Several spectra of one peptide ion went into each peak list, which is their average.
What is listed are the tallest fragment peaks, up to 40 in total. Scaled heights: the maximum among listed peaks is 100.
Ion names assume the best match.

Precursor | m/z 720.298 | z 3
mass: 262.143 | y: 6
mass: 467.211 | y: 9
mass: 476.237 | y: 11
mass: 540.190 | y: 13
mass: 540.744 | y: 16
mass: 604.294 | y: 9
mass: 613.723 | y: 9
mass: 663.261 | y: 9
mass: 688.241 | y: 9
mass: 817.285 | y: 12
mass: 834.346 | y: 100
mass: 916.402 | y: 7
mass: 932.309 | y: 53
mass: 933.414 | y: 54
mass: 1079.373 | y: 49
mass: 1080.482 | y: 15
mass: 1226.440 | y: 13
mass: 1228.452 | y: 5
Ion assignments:
ion	m/z
y2 +SR	262.143
y4 +DV	476.237
y5 +Q	604.294
y7 +DD	834.346
y8 +V	933.414
y8²⁺	467.211
y9 +F	1080.482
y9²⁺	540.744
b6	688.241
b7 +E	817.285
b8 +D	932.309
b9 +F	1079.373
b9²⁺	540.190
b10 +F	1226.440
b10²⁺	613.723
b11²⁺ +V	663.261
Possible identities:
1. RGDDEDEDFFVDDQDVSR (99%)
Elemental formula: C88H127N25O39
Calculated monoisotopic mass: 2157.8723 Da
Intensity explained: 97%
Bond coverage: 9 of 17

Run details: Organism: Zea mays. Peptides were fragmented with CID.